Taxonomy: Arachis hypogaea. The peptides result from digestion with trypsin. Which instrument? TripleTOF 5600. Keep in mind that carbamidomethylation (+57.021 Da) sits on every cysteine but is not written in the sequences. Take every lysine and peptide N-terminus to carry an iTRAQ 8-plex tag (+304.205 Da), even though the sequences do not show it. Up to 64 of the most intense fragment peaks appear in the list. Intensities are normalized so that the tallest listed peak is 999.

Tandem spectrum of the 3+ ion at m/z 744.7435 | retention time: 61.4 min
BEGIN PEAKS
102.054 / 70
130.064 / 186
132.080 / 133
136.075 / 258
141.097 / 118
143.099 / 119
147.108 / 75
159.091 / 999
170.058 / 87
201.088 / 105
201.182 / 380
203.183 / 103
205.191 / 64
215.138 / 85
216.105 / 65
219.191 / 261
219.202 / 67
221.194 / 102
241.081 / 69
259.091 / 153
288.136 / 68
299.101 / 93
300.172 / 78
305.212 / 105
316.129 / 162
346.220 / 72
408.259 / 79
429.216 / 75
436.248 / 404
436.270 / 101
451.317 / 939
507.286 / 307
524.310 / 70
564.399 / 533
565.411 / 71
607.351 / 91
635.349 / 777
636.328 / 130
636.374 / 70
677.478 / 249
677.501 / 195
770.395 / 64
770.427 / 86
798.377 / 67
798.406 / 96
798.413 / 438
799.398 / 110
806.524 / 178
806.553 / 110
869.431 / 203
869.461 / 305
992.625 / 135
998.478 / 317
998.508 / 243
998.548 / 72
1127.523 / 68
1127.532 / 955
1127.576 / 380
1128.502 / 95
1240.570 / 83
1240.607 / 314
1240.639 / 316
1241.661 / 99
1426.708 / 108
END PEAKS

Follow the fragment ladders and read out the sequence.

Precursor m/z 744.7435 at 3+ works out to 2231.209 Da neutral mass.

For the y series, read from the C-terminus and start from water plus a proton (19.018):
y1 451.317: +432.299 = K(+304.21)
y2 564.399: +113.082 = L/I
y3 677.478: +113.079 = L/I
y4 806.524: +129.046 = E
MH+ minus the last y ion: 1425.69 = an unread stretch

b-ion series, N-terminus onward, starting at 1.007 (a proton):
b1 436.248: +435.241 = M with the terminal +304.21
b2 507.286: +71.038 = A
b3 635.349: +128.063 = Q
b4 798.413: +163.064 = Y
b5 869.461: +71.048 = A
b7 1127.532: +258.071 = possibly E + E
b8 1240.607: +113.075 = L/I

Given the precursor mass, the b ion at 1240.607 and the y ion at 806.524 break bonds that are 186.09 apart: W

These singly charged ions give only part of the sequence: MAQYA[258.071]LWELLK. Mass does not tell L from I, so L stands for either.

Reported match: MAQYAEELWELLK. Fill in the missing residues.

EE accounts for the 258.071 gap (calc. 258.085).
Calculated mass 2231.212 Da; observed 2231.209 Da.

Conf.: 0.99
Marked peaks: 451.317 = y1; 564.399 = y2; 677.478 = y3; 806.524 = y4; 992.625 = y5; 436.248 = b1; 507.286 = b2; 635.349 = b3; 798.413 = b4; 869.461 = b5; 998.478 = b6; 1127.532 = b7; 1240.607 = b8; 1426.708 = b9; 408.259 = a1; 607.351 = a3; 201.088 = int(AE); 241.081 = int(EE-18); 259.091 = int(EE); 288.136 = int(WE-28); 316.129 = int(WE); 102.054 = imm E; 136.075 = imm Y; 159.091 = imm W; 305.212 = intact tag